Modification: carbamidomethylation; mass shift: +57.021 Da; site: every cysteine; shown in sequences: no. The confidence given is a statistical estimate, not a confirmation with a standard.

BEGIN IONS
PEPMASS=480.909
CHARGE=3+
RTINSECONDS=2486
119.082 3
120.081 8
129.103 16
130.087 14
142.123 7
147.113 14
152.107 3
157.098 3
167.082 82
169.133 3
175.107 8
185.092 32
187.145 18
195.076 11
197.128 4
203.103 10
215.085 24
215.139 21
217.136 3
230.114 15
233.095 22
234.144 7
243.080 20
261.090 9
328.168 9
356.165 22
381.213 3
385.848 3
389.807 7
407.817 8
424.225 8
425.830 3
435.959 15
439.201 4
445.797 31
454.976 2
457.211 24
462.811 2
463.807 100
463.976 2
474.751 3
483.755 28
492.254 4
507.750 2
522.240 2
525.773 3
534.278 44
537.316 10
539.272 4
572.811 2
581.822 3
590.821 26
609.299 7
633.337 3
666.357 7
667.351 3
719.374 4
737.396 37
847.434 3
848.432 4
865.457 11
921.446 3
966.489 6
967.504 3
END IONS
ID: EMLTTQAERFSK [confident, 99%]
Bonds covered: 10 of 11
Protein: Myosin regulatory light chain 2, ventricular/cardiac muscle isoform (MYL2, P10916)
Position in protein: 121-132
Species: Homo sapiens
Fragment matches:
147.113: y1
234.144: y2
381.213: y3
537.316: y4
666.357: y5
737.396: y6
865.457: y7
966.489: y8
483.755: y8^2
534.278: y9^2
590.821: y10^2
261.090: b2
129.103: y1-18
130.087: y1-17
719.374: y6-18
847.434: y7-18
848.432: y7-17
424.225: y7-18^2
474.751: y8-18^2
581.822: y10-18^2
243.080: b2-18
356.165: b3-18
457.211: b4-18
522.240: b9-17^2
233.095: a2
175.107: int(TT-28)
185.092: int(TT-18)
187.145: int(LT-28)
197.128: int(LT-18)
203.103: int(TT)
215.139: int(LT)
230.114: int(TQ)
120.081: immonium F

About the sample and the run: The sample analysed here came from Homo sapiens. Proteins were digested with trypsin. Ion dissociation was performed by HCD.